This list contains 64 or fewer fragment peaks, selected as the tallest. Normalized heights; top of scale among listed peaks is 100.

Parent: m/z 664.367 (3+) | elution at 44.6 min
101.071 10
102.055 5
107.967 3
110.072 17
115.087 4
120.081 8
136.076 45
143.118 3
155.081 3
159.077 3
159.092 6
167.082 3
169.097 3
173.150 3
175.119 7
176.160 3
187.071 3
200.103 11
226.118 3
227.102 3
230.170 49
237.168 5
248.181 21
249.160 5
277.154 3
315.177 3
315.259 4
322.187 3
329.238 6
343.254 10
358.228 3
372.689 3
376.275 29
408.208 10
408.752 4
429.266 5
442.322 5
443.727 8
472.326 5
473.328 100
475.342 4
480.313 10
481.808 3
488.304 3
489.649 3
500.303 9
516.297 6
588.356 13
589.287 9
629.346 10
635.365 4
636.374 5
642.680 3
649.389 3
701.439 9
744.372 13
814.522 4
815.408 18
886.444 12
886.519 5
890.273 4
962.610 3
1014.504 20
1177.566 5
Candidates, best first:
1. [TMT6plex]-QAAEN[Deamidated]AAQYLLDPK[TMT6plex] | confident, 99%
Monoisotopic mass: 1990.0777 Da; Explained intensity: 64%; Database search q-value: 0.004; Protein match: E1 ubiquitin-activating enzyme (M9NPG8); Residues: 642-655; Precursor neutral mass: 1990.079 Da; Stretches of unproven order: none
Peaks accounted for:
101.071 10 imm Q
102.055 5 imm E
107.967 3 n/a
110.072 17 n/a
115.087 4 n/a
120.081 8 n/a
136.076 45 imm Y
143.118 3 n/a
155.081 3 n/a
159.077 3 internal-N[Deamidated]A-28
159.092 6 n/a
167.082 3 n/a
169.097 3 n/a
173.150 3 n/a
175.119 7 n/a
176.160 3 n/a
187.071 3 internal-N[Deamidated]A
200.103 11 internal-AQ
226.118 3 n/a
227.102 3 n/a
230.170 49 whole tag
237.168 5 y2^2+
248.181 21 n/a
249.160 5 internal-YL-28
277.154 3 internal-YL
315.177 3 n/a
315.259 4 n/a
322.187 3 n/a
329.238 6 n/a
343.254 10 n/a
358.228 3 b1
372.689 3 n/a
376.275 29 y1
408.208 10 n/a
408.752 4 n/a
429.266 5 b2
442.322 5 n/a
443.727 8 n/a
472.326 5 n/a
473.328 100 y2
475.342 4 n/a
480.313 10 n/a
481.808 3 n/a
488.304 3 n/a
489.649 3 n/a
500.303 9 b3
516.297 6 n/a
588.356 13 y3
589.287 9 n/a
629.346 10 b4
635.365 4 n/a
636.374 5 n/a
642.680 3 n/a
649.389 3 n/a
701.439 9 y4
744.372 13 b5
814.522 4 y5
815.408 18 b6
886.444 12 b7
886.519 5 n/a
890.273 4 n/a
962.610 3 n/a
1014.504 20 b8
1177.566 5 b9

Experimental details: The sample was sourced from Eriocheir sinensis. Proteome profiling of the androgenic gland of the Chinese mitten crab, part of a genome project that combined multiple omics to study sexual development. Androgenic gland samples from three crabs were analysed with no experimental groups. Conditions of this sample: material: androgenic gland. Enzymatic digestion was performed using trypsin. Tandem mass spectra were obtained on Q Exactive HF by means of HCD fragmentation.